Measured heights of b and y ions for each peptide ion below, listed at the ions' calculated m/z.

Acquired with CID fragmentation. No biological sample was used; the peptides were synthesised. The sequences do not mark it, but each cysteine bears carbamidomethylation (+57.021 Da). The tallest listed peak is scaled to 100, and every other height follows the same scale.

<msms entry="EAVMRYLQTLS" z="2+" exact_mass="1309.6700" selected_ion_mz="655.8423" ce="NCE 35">
<Mz>201.087 219.134 294.152 300.155 320.182 431.196 432.226 448.240 496.255 506.268 546.779 555.802 561.324 587.297 603.321 724.388 750.360 863.444 880.489 991.503 1011.529 1092.551 1110.598 1181.635 1205.635</Mz>
<abundance>1 3 1 2 6 3 1 11 6 1 69 3 4 5 100 2 4 25 2 27 3 17 1 1 1</abundance>
<ann>"b2" "y2" "b5^2" "b3" "y3" "b4" "b7^2" "y4" "b8^2" "y8^2" "b9^2" "y9^2" "y5" "b5" "b10^2" "y6" "b6" "b7" "y7" "b8" "y8" "b9" "y9" "y10" "b10"</ann>
</msms>

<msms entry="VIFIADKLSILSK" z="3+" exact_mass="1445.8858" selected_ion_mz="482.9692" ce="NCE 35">
<Mz>147.113 174.118 213.160 230.660 234.145 274.176 330.718 347.229 360.228 394.766 450.781 452.279 460.313 473.312 487.798 494.297 544.340 544.349 547.345 550.839 607.381 617.874 650.897 659.376 660.429 674.416 787.471 788.524 900.555 903.551 974.588 987.587 1087.672 1100.671</Mz>
<abundance>1 1 8 1 1 1 1 1 1 1 1 1 1 1 1 1 4 4 2 1 1 100 1 1 1 7 1 1 1 1 1 1 1 1</abundance>
<ann>"y1" "y3^2" "b2" "y4^2" "y2" "y5^2" "y6^2" "y3" "b3" "y7^2" "b8^2" "y8^2" "y4" "b4" "y9^2" "b9^2" "y10^2" "b5" "y5" "b10^2" "b11^2" "y11^2" "b12^2" "b6" "y6" "y12^2" "b7" "y7" "b8" "y8" "y9" "b9" "y10" "b10"</ann>
</msms>

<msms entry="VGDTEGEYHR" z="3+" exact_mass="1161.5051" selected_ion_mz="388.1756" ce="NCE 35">
<Mz>157.097 175.119 238.124 272.124 312.178 331.156 373.172 395.678 475.241 503.715 532.226 559.236 604.284 661.305 688.278 790.348</Mz>
<abundance>1 5 1 15 1 10 6 1 11 100 12 3 1 1 3 1</abundance>
<ann>"b2" "y1" "y3^2" "b3" "y2" "y5^2" "b4" "y6^2" "y3" "y8^2" "y9^2" "b6" "y4" "y5" "b7" "y6"</ann>
</msms>

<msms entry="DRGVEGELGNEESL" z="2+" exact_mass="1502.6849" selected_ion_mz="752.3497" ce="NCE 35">
<Mz>219.134 272.135 329.157 348.177 372.170 428.225 457.222 477.219 514.244 557.268 578.765 591.262 614.289 643.286 648.284 686.802 694.836 743.332 761.368 856.416 890.410 913.437 947.432 1027.480 1076.474 1156.523 1175.543 1232.564 1285.566 1372.598</Mz>
<abundance>4 3 2 5 1 24 1 4 3 45 19 6 10 51 36 67 5 98 22 100 5 21 30 26 20 37 1 6 42 1</abundance>
<ann>"y2" "b2" "b3" "y3" "b7^2" "b4" "b9^2" "y4" "b10^2" "b5" "b11^2" "y5" "b6" "b12^2" "y6" "b13^2" "y13^2" "b7" "y7" "b8" "y8" "b9" "y9" "b10" "y10" "b11" "y11" "y12" "b12" "b13"</ann>
</msms>

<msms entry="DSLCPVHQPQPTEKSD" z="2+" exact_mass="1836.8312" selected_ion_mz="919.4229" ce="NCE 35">
<Mz>316.150 349.172 451.217 469.213 476.181 478.214 515.246 573.234 579.262 581.769 583.775 630.296 633.310 672.302 676.315 681.836 745.341 761.851 804.373 809.361 809.388 818.393 852.904 861.909 901.426 937.420 1029.485 1034.472 1162.531 1166.544 1259.584 1265.612 1360.631 1362.665 1489.674 1522.695 1617.769</Mz>
<abundance>2 10 1 1 8 4 1 1 2 1 2 1 1 6 65 20 7 34 4 32 32 11 32 100 82 43 5 4 87 26 3 3 7 55 21 3 1</abundance>
<ann>"b3" "y3" "y8^2" "b8^2" "b4" "y4" "y9^2" "b5" "y5" "b10^2" "y10^2" "b11^2" "y11^2" "b6" "y6" "y12^2" "b13^2" "y13^2" "y7" "b7" "b14^2" "y14^2" "b15^2" "y15^2" "y8" "b8" "y9" "b9" "b10" "y10" "b11" "y11" "b12" "y12" "b13" "y13" "b14"</ann>
</msms>

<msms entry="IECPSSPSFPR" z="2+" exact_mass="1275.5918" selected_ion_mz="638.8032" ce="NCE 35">
<Mz>243.134 272.172 302.166 389.198 403.165 419.240 437.725 500.217 506.272 517.740 582.261 587.249 603.325 674.281 690.357 771.334 777.389 858.366 874.442 1005.435 1034.472 1102.487 1163.515</Mz>
<abundance>5 6 1 1 25 1 1 1 1 100 2 2 16 6 3 1 3 1 57 5 12 1 1</abundance>
<ann>"b2" "y2" "y5^2" "y7^2" "b3" "y3" "y8^2" "b4" "y4" "y9^2" "y10^2" "b5" "y5" "b6" "y6" "b7" "y7" "b8" "y8" "b9" "y9" "b10" "y10"</ann>
</msms>

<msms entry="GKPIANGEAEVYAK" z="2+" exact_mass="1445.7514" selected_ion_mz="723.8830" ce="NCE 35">
<Mz>218.150 283.176 319.685 381.213 384.206 396.261 405.206 467.298 480.282 484.246 490.738 526.256 533.780 581.341 582.798 609.324 615.312 631.325 638.362 650.830 680.361 695.372 767.405 809.404 838.442 866.425 967.484 980.468 1051.505 1066.553 1164.589 1229.616 1261.642 1300.653</Mz>
<abundance>1 1 1 4 1 2 1 2 4 1 1 1 1 1 1 2 1 100 1 1 4 1 1 2 1 7 3 11 20 3 3 2 18 3</abundance>
<ann>"y2" "b3" "b7^2" "y3" "b8^2" "b4" "y7^2" "b5" "y4" "b10^2" "y9^2" "y10^2" "b11^2" "b6" "y11^2" "y5" "b12^2" "y12^2" "b7" "b13^2" "y6" "y13^2" "b8" "y7" "b9" "y8" "b10" "y9" "y10" "b11" "y11" "b12" "y12" "b13"</ann>
</msms>